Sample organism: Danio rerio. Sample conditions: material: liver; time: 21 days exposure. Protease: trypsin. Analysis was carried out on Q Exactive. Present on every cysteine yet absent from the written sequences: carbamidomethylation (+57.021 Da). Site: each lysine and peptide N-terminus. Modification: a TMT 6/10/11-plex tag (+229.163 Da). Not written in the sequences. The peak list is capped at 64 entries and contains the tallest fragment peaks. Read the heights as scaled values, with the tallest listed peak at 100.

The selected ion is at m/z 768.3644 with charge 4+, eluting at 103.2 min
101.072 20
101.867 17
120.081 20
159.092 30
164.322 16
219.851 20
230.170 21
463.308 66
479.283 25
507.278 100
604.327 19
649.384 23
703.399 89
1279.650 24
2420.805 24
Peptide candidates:
1) NYPVQSIEDPFDQDDWENWSK - fairly confident, 90%
Chemical formula: C133[13C]8H198N30[15N]2O45; Precursor mass error: -3.7 ppm; Share of listed intensity explained: 80%; Cleavages seen: 5 of 20; Species: Danio rerio; Observed mass: 3069.428 Da; Order not fixed by the main ion series: N1-Y2, Q5-N18, S20-K21
Identified fragments:
101.072 20 Imm-Q
101.867 17 none
120.081 20 Imm-F
159.092 30 Imm-W
164.322 16 none
219.851 20 none
230.170 21 whole tag
463.308 66 y2
479.283 25 a2
507.278 100 b2
604.327 19 b3
649.384 23 y3
703.399 89 b4
1279.650 24 none
2420.805 24 none